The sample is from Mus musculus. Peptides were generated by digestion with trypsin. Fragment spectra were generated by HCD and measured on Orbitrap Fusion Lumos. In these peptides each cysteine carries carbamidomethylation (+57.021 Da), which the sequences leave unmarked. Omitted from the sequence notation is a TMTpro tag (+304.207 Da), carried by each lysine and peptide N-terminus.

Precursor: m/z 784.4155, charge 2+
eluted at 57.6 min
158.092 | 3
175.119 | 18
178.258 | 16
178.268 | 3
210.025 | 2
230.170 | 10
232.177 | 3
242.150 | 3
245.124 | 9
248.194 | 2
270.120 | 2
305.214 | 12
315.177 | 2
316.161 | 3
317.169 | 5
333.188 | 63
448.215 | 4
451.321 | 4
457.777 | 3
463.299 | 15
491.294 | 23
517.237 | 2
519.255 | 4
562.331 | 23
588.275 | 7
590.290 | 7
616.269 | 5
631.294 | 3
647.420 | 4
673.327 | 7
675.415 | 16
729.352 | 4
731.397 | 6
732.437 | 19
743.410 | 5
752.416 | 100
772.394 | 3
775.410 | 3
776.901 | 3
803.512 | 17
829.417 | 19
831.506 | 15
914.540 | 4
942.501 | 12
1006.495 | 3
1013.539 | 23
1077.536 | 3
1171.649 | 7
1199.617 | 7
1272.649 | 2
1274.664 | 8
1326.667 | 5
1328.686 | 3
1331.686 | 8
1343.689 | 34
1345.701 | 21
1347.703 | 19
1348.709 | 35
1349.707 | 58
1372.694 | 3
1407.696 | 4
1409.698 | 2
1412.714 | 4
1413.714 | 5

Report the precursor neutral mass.
A neutral mass of 1566.816 Da follows from (m/z − 1.00728) × 2.

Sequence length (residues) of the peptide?
The peptide has 12 residues.

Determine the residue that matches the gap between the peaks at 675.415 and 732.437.
The step is 57.022; glycine (G) has residue mass 57.021 and matches it.

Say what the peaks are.
- 175.119: y1 +R
- 333.188: y3 +AS
- 448.215: y4 +D
- 519.255: y5 +A
- 590.290: y6 +A
- 1006.495: y10
- 1077.536: y11 +A
- 491.294: b1 +W
- 562.331: b2 +A
- 675.415: b3 +L
- 732.437: b4 +G
- 831.506: b5 +V
- 158.092: y1-NH3
- 245.124: y2-NH3
- 315.177: y3-H2O
- 316.161: y3-NH3
- 673.327: y7-CH4SO
- 772.394: y8-CH4SO
- 829.417: y9-CH4SO
- 942.501: y10-CH4SO
- 1013.539: y11-CH4SO
- 914.540: b6-CH4SO
- 1171.649: b9-CH4SO
- 463.299: a1
- 647.420: a3
- 803.512: a5
- 752.416: precursor-CH4SO^2+
- 775.410: precursor-H2O^2+
- 242.150: int(ALG)
- 305.214: intact tag

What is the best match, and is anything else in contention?
WALGVM[+15.9949]AADASR (99%)

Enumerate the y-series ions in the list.
y1, y3, y4, y5, y6, y10 and y11.

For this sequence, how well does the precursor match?
Calculated m/z 784.4147 implies an error of +1.0 ppm.

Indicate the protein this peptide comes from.
Tripartite motif-containing protein 72 (Trim72, Q1XH17), residues 357 to 368.

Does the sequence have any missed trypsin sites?
Zero missed sites.